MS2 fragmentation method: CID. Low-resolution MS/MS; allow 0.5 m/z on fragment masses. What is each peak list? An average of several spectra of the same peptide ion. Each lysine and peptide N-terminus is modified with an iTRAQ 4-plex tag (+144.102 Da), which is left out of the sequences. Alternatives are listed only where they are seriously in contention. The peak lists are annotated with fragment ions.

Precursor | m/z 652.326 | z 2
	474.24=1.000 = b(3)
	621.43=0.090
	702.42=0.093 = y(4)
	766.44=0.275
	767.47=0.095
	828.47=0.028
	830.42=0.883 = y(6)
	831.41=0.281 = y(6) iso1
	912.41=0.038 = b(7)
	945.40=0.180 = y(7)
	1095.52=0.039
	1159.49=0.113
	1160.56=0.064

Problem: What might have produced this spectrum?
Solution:
1. DVDGAYM(+15.99)TK 0.99

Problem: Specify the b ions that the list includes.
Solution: b3 and b7.

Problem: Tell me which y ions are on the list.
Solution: y4, y6 and y7.

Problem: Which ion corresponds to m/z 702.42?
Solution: At m/z 702.42: y(4), corresponding to the last 4 residues (YMTK), charge 1+.